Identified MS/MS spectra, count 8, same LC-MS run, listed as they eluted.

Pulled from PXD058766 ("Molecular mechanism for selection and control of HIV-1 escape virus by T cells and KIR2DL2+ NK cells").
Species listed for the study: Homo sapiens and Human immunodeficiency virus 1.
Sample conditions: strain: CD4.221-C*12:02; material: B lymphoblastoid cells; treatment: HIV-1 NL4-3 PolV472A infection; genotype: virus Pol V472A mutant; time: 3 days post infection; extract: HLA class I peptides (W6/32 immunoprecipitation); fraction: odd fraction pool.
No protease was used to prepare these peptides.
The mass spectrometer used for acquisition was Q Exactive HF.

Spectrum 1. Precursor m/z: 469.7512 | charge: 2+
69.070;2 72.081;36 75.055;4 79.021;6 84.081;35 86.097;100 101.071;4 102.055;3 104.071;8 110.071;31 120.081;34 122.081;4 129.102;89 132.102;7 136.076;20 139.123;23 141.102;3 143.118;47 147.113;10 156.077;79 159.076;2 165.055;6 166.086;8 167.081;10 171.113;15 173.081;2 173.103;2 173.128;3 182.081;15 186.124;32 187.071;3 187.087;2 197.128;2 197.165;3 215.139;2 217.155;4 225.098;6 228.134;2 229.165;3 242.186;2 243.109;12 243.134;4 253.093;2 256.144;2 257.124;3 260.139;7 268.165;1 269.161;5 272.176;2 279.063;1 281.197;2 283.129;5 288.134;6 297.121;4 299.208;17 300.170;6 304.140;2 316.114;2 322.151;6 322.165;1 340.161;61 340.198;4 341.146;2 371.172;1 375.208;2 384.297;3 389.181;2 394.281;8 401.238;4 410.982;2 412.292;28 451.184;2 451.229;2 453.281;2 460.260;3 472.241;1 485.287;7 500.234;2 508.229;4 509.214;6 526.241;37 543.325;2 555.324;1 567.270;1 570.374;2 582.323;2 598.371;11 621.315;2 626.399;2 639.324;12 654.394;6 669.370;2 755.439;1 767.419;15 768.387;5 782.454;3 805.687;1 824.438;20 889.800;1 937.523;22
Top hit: GIGEELAIH
Assignment confidence: 99%
Modifications: none | Elemental formula: C41H67N11O14
Identified fragments:
86.10: immonium L/I
156.08: y1+
143.12: a2+
110.07: immonium H
171.11: b2+
768.39: y7+
269.16: y2+
340.20: y3+
102.06: immonium E
453.28: y4+
582.32: y5+
228.13: b3+
316.11: int GEE

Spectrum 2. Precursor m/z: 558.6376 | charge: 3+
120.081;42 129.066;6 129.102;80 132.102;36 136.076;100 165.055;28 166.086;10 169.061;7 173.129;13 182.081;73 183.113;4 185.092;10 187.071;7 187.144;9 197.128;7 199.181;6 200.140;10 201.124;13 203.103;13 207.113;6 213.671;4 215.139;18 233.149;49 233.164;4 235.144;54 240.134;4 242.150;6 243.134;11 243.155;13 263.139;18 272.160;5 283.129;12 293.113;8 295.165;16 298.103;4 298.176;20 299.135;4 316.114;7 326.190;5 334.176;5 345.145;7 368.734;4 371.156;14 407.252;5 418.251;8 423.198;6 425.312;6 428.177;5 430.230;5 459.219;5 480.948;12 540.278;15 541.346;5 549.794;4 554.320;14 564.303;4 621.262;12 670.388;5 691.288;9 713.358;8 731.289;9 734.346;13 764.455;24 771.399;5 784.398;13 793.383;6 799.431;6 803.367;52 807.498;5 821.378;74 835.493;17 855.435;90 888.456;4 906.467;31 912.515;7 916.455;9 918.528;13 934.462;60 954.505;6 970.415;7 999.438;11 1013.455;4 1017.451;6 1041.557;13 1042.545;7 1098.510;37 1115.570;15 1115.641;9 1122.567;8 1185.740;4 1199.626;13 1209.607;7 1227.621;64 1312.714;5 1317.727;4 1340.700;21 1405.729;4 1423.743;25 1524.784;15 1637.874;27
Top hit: GQKKVEELEGEITTL
Assignment confidence: 99%
Modifications: none | Elemental formula: C72H124N18O27
Identified fragments:
1227.62: b11+
233.15: y2+
132.10: y1+
1423.74: b13-H2O+
1340.70: b12+
215.14: y2-H2O+
1524.78: b14-H2O+
1199.63: a11+
1041.56: b9+
912.52: b8+
169.06: b2-NH3+
1209.61: b11-H2O+
799.43: b7+
670.39: b6+
541.35: b5+
1312.71: a12+
549.79: b10++
Another precursor seems to contribute: YVAAVREFY [z=2] - y1+ 182.08, b2+ 263.14, b3+ 334.18, y5+ 713.36, y6+ 784.40, y7+ 855.44, y8+ 954.51

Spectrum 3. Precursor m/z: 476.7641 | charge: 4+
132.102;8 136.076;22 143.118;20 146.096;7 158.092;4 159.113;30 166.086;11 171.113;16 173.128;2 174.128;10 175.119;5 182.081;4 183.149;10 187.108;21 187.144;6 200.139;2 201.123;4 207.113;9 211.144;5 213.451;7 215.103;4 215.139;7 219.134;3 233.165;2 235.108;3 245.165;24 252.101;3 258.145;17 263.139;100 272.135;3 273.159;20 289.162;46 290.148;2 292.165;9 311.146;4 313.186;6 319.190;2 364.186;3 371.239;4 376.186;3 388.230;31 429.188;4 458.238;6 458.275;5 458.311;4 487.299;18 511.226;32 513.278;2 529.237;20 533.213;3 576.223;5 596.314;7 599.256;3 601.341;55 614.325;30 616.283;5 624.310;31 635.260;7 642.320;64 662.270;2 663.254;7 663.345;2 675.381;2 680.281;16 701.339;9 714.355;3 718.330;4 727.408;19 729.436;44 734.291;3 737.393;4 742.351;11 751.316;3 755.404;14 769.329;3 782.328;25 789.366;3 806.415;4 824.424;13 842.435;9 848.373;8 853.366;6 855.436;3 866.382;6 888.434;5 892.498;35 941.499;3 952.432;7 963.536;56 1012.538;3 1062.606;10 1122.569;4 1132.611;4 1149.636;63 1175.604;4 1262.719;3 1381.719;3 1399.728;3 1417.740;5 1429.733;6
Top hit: EERNLLSVAYKNVVGGR
Assignment confidence: 99%
Modifications: none | Elemental formula: C82H138N26O26
Identified fragments:
642.32: b5+
1149.64: y11+
963.54: y9+
601.34: y6+
289.16: y3+
729.44: y7+
892.50: y8+
511.23: b4-H2O+
624.31: b5-H2O+
388.23: y4+
159.11: int SV-CO
614.33: a5+
136.08: immonium Y
187.11: int SV
143.12: int VA-CO
529.24: b4+
727.41: a6+
487.30: y5+
258.15: int SVA
171.11: int VA
755.40: b6+
824.42: b7-H2O+
1062.61: y10+
842.44: b7+
207.11: int AY-CO
292.17: int YK
313.19: int NVV
175.12: y1+
1417.74: b12+
158.09: y1-NH3+
201.12: int LS
737.39: b6-H2O+
1132.61: y11-NH3+
1175.60: b10+
941.50: b8+
1399.73: b12-H2O+
235.11: int AY
1012.54: b9+
1262.72: y12+
272.14: y3-NH3+
173.13: int LS-CO
513.28: int ERNL

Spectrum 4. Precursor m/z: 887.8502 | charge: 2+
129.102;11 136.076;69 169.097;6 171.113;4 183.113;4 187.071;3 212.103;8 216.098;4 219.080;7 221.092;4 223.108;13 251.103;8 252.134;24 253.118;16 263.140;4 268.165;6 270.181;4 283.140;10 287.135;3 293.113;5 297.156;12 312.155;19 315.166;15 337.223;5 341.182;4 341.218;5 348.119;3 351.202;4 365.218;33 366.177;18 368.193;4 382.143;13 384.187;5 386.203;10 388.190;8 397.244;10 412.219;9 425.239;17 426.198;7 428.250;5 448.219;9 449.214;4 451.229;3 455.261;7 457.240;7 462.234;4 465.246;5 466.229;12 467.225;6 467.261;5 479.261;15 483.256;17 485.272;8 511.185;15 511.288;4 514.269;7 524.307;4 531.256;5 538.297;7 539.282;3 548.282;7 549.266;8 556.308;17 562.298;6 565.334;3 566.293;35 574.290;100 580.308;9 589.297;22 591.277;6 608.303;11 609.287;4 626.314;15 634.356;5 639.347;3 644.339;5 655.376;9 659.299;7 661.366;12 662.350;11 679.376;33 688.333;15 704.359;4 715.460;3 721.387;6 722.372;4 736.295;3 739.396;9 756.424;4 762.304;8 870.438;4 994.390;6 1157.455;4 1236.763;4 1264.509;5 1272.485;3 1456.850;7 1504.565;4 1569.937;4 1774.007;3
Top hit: M[Oxidation]AYEPQGGSGYDYSYA
Assignment confidence: 90%
Modifications: oxidation on M1 | Elemental formula: C78H103N17O29S
Identified fragments:
136.08: immonium Y
253.12: y2+
511.19: b4+
382.14: b3+
219.08: b2+
994.39: b10+
1264.51: y12+
1504.57: b14-H2O+
1157.46: b11+
1272.49: b12+
736.30: b6+

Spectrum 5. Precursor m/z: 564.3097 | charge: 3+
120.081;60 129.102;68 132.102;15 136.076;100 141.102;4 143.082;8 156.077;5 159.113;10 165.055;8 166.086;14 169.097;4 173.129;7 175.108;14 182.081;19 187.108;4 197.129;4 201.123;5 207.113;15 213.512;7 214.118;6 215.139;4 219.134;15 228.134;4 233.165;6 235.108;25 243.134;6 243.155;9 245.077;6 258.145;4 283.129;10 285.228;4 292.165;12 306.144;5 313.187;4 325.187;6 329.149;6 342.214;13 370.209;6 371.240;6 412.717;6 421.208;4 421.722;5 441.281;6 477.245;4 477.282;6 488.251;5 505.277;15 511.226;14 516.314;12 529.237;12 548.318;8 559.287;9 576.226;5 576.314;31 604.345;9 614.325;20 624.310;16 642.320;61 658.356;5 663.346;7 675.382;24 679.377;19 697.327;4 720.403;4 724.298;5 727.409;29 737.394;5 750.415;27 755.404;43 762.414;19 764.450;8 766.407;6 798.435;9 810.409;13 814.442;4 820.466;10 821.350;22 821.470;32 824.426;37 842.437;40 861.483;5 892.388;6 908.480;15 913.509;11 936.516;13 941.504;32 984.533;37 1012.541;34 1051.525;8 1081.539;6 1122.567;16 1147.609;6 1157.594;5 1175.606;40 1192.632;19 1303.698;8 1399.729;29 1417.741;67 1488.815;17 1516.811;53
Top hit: EERNLLSVAYKNVVG
Assignment confidence: 99%
Modifications: none | Elemental formula: C74H123N21O24
Identified fragments:
136.08: immonium Y
1417.74: b12+
642.32: b5+
1516.81: b13+
755.40: b6+
842.44: b7+
1175.61: b10+
824.43: b7-H2O+
1012.54: b9+
941.50: b8+
1399.73: b12-H2O+
727.41: a6+
750.42: y7+
235.11: int AY
614.33: a5+
679.38: y6+
1488.82: a13+
624.31: b5-H2O+
207.11: int AY-CO
505.28: int YKNV
175.11: y2+
511.23: b4-H2O+
936.52: y9+
342.21: int KNV
292.17: int YK
516.31: y5+
529.24: b4+
913.51: a8+
159.11: int SV-CO
1303.70: b11+
173.13: int LS-CO
1147.61: a10+
412.72: b7-H2O++
441.28: int KNVV
370.21: y4-H2O+
214.12: int NV
1157.59: b10-H2O+
421.72: b7++
737.39: b6-H2O+
201.12: int LS
187.11: int SV
477.25: int AYKN
169.10: int SV-H2O
228.13: int NL
313.19: int NVV
814.44: a7+
421.21: int SVAY
258.15: int SVA

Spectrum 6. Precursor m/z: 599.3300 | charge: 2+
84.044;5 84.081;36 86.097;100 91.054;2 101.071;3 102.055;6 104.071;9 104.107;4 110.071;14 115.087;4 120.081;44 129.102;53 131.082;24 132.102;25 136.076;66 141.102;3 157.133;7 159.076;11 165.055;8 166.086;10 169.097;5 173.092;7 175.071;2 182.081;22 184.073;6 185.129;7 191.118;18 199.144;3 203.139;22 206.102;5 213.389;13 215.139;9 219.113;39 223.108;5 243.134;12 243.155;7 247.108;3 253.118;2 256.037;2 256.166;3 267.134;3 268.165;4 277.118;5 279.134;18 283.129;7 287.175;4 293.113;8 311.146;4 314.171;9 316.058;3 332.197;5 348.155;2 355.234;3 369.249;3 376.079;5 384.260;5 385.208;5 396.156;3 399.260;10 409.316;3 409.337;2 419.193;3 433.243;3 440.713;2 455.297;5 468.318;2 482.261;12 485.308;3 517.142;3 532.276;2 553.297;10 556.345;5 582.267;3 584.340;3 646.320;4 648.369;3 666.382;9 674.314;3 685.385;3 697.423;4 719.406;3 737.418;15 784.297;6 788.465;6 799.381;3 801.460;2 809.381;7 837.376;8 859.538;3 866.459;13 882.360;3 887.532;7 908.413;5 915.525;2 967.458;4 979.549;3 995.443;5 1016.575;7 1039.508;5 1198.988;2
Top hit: FAIEALAKATY
Assignment confidence: 95%
Modifications: none | Elemental formula: C57H88N12O16
Identified fragments:
86.10: immonium L/I
136.08: immonium Y
120.08: immonium F
219.11: b2+
84.08: immonium K-NH3
182.08: y1+
191.12: a2+
737.42: y7+
866.46: y8+
243.13: int IE
482.26: y4+
553.30: y5+
666.38: y6+
215.14: int IE-CO
314.17: int AIE
157.13: int AI-CO
887.53: a9+
185.13: int AI
283.13: y2+
173.09: int AT
1016.58: b10+
102.06: immonium E
385.21: int AIEA
332.20: b3+
384.26: int ALAK
84.04: immonium E-H2O
256.17: int ALA
979.55: y9+
719.41: y7-H2O+
648.37: y6-H2O+
532.28: b5+
915.53: b9+

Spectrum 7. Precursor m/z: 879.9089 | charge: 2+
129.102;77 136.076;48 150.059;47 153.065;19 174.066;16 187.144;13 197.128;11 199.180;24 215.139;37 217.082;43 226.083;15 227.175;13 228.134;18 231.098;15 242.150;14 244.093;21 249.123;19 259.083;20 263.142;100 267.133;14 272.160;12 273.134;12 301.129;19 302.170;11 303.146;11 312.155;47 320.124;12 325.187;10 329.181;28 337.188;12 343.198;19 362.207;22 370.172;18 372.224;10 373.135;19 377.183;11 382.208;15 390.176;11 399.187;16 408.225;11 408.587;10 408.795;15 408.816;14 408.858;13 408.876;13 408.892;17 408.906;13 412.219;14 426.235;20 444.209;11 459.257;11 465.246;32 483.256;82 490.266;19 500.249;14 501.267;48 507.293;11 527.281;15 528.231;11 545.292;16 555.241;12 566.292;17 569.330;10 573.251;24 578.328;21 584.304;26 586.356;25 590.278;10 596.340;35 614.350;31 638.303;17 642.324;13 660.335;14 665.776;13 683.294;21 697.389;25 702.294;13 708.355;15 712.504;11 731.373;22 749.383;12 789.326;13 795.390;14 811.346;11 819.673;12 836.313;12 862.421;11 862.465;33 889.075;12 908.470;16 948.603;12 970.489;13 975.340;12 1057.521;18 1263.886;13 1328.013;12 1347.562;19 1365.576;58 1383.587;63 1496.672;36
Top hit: DTLNEESYKDSTLIM
Assignment confidence: 99%
Modifications: none | Elemental formula: C74H119N17O30S
Identified fragments:
263.14: y2+
1383.59: b12+
1365.58: b12-H2O+
136.08: immonium Y
312.16: b3-H2O+
150.06: y1+
217.08: b2+
1496.67: b13+
329.18: int TLN
573.25: b5+
683.29: b12-H2O++
373.14: int NEE
1057.52: y9+
789.33: b7+
970.49: y8+
702.29: b6+
555.24: b5-H2O+
302.17: a3+
444.21: b4+

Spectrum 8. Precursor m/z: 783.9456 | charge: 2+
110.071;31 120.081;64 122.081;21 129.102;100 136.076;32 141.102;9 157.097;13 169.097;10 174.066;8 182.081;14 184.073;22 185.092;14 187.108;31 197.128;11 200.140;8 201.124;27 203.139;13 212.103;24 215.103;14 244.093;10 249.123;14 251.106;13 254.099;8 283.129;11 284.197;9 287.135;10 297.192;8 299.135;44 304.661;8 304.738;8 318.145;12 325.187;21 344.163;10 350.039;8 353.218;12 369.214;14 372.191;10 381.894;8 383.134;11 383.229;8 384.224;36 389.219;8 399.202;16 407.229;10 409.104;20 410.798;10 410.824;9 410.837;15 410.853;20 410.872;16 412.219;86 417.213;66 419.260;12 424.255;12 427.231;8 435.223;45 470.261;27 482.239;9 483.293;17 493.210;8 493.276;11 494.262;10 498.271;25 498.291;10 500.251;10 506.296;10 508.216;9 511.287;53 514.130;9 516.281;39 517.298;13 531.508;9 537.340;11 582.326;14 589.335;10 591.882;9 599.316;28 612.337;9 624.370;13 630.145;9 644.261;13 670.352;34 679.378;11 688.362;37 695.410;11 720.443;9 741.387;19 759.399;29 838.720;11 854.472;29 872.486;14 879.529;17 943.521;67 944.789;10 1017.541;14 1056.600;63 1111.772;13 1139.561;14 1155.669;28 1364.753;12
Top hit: SPNIVIALAGNKADLA
Assignment confidence: 99%
Modifications: none | Elemental formula: C69H119N19O22
Identified fragments:
412.22: b4+
943.52: y10+
1056.60: y11+
511.29: b5+
299.14: b3+
688.36: y7+
384.22: a4+
670.35: y7-H2O+
854.47: y9-H2O+
759.40: y8+
1155.67: y12+
325.19: int PNI
741.39: y8-H2O+
483.29: a5+
879.53: b9+
872.49: y9+
185.09: b2+
203.14: y2+
157.10: a2+
624.37: b6+
517.30: y5+
1364.75: b14+
424.26: int PNIV
493.28: b5-H2O+
537.34: int PNIVI
695.41: b7+
494.26: b5-NH3+
284.20: int VIA